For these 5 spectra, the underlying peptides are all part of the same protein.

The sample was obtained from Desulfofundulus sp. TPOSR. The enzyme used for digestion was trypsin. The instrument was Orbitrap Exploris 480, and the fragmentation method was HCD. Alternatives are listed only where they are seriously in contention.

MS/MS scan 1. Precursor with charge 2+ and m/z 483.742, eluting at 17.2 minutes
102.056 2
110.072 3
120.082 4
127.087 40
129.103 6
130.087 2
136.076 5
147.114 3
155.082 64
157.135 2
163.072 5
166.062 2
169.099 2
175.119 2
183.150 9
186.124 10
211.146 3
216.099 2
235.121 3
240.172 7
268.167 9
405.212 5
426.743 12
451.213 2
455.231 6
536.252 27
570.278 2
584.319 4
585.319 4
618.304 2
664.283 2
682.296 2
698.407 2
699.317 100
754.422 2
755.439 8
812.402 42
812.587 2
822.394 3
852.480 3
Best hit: GPIYMRTE
Reliability: almost certain, 99%
Not ruled out: n/a
Fragment matches: 102.06 = E immonium, 127.09 = a2+, 136.08 = Y immonium, 155.08 = b2+, 183.15 = internal PI-CO, 211.15 = internal PI, 240.17 = a3+, 268.17 = b3+, 405.21 = y3+, 451.21 = internal YMR, 455.23 = y7++, 536.25 = y4+, 682.30 = y5-NH3+, 699.32 = y5+, 812.40 = y6+

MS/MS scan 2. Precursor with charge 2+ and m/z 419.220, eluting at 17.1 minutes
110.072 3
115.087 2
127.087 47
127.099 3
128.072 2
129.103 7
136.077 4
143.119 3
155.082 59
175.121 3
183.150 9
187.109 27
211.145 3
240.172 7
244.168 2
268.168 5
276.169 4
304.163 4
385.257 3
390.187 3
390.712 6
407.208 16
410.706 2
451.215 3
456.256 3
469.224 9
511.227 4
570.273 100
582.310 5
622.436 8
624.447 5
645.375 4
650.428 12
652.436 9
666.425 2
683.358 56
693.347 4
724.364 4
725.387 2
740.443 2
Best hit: GPIYMRT
Reliability: almost certain, 99%
Not ruled out: n/a
Fragment matches: 127.09 = a2+, 136.08 = Y immonium, 155.08 = b2+, 183.15 = internal PI-CO, 211.15 = internal PI, 240.17 = a3+, 268.17 = b3+, 276.17 = y2+, 390.19 = y3-NH3+, 390.71 = y6++, 407.21 = y3+, 410.71 = prec-NH3++, 451.22 = internal YMR, 570.27 = y4+, 683.36 = y5+

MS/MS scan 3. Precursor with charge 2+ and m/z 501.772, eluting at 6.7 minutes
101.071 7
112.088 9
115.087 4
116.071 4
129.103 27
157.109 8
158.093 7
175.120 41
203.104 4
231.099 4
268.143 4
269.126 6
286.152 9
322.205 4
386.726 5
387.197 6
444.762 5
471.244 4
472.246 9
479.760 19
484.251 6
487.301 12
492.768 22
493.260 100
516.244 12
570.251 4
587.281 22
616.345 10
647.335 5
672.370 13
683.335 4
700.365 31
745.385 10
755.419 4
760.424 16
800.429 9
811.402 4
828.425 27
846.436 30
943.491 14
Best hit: RTEEAIQR
Reliability: almost certain, 99%
Not ruled out: n/a
Fragment matches: 101.07 = Q immonium, 112.09 = R-NH3 immonium, 157.11 = y1-H2O+, 158.09 = y1-NH3+, 175.12 = y1+, 203.10 = internal TE-CO, 231.10 = internal TE, 286.15 = y2-NH3+, 387.20 = b3+, 487.30 = y4+, 492.77 = prec-H2O++, 493.26 = prec-NH3++, 516.24 = b4+, 570.25 = b5-NH3+, 587.28 = b5+, 616.35 = y5+, 672.37 = a6+, 683.34 = b6-NH3+, 700.37 = b6+, 745.39 = y6+, 800.43 = a7+, 811.40 = b7-NH3+, 828.43 = b7+, 846.44 = y7+

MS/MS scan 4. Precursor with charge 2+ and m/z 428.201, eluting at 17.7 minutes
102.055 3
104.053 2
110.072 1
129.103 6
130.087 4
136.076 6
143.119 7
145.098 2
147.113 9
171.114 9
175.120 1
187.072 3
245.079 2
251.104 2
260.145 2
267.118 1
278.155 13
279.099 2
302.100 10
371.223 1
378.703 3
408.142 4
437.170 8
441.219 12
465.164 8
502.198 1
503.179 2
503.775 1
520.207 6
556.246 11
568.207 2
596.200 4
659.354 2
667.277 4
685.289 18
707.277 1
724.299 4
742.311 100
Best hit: LGEDYMK
Reliability: almost certain, 99%
Not ruled out: n/a
Fragment matches: 102.06 = E immonium, 104.05 = M immonium, 129.10 = y1-H2O+, 130.09 = y1-NH3+, 136.08 = Y immonium, 143.12 = a2+, 147.11 = y1+, 171.11 = b2+, 187.07 = internal GE, 245.08 = internal ED, 251.10 = internal DY-CO, 260.15 = y2-H2O+, 278.16 = y2+, 279.10 = internal DY, 302.10 = internal GED, 408.14 = internal EDY, 441.22 = y3+, 465.16 = internal GEDY, 556.25 = y4+, 667.28 = y5-H2O+, 685.29 = y5+, 724.30 = y6-H2O+, 742.31 = y6+

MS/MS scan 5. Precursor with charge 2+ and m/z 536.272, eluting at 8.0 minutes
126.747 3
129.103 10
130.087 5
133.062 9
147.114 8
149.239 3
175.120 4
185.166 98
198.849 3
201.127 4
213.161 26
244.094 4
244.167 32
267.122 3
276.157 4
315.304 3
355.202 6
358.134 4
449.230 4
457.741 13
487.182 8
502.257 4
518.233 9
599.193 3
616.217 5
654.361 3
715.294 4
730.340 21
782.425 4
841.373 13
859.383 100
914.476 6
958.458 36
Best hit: IVENNEEPK
Reliability: almost certain, 99%
Not ruled out: n/a
Fragment matches: 129.10 = y1-H2O+, 130.09 = y1-NH3+, 147.11 = y1+, 185.17 = a2+, 213.16 = b2+, 244.09 = internal EN, 244.17 = y2+, 355.20 = y3-H2O+, 487.18 = internal ENNE, 502.26 = y4+, 730.34 = y6+, 841.37 = y7-H2O+, 859.38 = y7+, 958.46 = y8+

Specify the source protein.
Adenylylsulfate reductase subunit A (SAMN02745219_03058, A0A1M6L506, Desulfofundulus thermosubterraneus).

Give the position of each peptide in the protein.
LGEDYMK (273-279), GPIYMRT (315-321), GPIYMRTE (315-322), RTEEAIQR (320-327), IVENNEEPK (454-462).

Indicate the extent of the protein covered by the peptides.
They cover 5% of the protein, 29 of its 627 residues.